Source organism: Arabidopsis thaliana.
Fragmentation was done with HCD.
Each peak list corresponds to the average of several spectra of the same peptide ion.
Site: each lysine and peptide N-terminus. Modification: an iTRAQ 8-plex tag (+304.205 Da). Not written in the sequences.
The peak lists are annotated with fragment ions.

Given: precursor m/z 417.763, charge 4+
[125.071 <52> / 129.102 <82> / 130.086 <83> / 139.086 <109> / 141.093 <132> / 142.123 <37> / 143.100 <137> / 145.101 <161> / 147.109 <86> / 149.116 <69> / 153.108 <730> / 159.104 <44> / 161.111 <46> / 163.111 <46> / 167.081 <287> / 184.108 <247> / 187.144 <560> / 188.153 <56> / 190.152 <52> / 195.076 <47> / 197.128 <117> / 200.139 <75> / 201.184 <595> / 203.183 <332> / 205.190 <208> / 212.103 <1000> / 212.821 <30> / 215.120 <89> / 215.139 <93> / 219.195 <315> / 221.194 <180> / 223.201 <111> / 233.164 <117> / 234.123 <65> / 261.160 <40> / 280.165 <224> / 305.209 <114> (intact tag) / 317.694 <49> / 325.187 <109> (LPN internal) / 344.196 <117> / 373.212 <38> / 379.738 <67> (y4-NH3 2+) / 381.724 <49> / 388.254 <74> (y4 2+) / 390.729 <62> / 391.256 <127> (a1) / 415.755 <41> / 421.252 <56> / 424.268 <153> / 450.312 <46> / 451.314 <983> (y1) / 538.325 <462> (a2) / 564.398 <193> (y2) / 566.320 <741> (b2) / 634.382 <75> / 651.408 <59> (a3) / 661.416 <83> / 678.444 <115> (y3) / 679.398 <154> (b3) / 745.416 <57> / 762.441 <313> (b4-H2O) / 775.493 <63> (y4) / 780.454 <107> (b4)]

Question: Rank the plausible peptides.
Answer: NFLTLPNIK (confidence 99%)

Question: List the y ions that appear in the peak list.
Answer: y1, y2, y3 and y4.

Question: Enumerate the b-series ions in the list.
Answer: b2, b3 and b4.

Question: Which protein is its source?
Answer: Ribulose bisphosphate carboxylase/oxygenase activase, chloroplastic (RCA, P10896), residues 148 to 156.